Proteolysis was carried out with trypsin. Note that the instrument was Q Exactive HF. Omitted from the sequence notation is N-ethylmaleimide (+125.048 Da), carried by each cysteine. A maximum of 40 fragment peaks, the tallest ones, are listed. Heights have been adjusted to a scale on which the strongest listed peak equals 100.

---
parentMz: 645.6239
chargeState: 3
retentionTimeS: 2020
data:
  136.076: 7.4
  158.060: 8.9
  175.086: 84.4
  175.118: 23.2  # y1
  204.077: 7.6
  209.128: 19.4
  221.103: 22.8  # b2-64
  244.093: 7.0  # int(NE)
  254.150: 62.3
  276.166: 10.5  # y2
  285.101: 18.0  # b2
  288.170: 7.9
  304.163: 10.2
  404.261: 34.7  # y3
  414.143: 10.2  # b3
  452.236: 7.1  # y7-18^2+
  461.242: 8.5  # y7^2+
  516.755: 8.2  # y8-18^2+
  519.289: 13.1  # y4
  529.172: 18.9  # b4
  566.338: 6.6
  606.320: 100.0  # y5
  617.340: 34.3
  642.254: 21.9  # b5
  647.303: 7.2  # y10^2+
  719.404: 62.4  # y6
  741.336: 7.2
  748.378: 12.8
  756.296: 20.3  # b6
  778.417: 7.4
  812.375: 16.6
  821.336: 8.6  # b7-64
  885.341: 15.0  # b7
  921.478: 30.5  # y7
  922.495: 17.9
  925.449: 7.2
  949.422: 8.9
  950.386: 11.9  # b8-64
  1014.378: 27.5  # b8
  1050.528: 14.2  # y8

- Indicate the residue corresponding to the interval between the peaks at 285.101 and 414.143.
  Gap: 129.042 | Match: glutamate (E) | Residue mass: 129.043

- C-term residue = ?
  Arginine, written R.

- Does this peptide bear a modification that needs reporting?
  Yes - oxidation on M1 and oxidation on W9.

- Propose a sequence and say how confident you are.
  1. M(ox)HEDINEEW(ox)ISDKTR: 0.90

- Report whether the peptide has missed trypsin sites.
  Missed sites: 1, after K13.